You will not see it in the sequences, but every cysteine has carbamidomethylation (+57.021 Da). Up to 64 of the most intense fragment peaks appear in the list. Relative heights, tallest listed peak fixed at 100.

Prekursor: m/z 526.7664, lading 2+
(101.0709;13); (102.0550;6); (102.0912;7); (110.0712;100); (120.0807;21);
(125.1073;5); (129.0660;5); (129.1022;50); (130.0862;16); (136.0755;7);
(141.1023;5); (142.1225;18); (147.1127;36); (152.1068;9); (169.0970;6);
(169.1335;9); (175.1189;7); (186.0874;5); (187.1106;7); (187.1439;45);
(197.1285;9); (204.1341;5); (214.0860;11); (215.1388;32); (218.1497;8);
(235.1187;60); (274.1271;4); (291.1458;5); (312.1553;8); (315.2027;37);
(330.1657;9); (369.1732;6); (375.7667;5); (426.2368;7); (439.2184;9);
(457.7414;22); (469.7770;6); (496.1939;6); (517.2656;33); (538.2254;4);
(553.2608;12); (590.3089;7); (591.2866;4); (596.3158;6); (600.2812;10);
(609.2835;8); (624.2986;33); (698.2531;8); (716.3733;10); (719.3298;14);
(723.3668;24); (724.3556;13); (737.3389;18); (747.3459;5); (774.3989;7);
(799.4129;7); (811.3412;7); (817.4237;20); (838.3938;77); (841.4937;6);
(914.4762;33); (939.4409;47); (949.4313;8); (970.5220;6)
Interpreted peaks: 147.1127 -> y1 +K, 439.2184 -> y3 +YE, 553.2608 -> y4 +N, 624.2986 -> y5 +A, 723.3668 -> y6 +V, 838.3938 -> y7 +D, 939.4409 -> y8 +T, 215.1388 -> b2 +LT, 330.1657 -> b3 +D, 129.1022 -> y1-H2O, 130.0862 -> y1-NH3, 197.1285 -> b2-H2O, 312.1553 -> b3-H2O, 187.1439 -> a2, 102.0550 -> Imm-E, 136.0755 -> Imm-Y
Candidates: {"LTDVANYEK": "firm, 99%"}
Molecular formula: C46H73N11O17 | Theoretical neutral mass: 1051.5186 Da | Error: -0.3 ppm | Neutral mass: 1051.518 Da

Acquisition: Proteolytic enzyme: trypsin. The peptide ions were fragmented by HCD; the mass spectrometer was Orbitrap Exploris 480.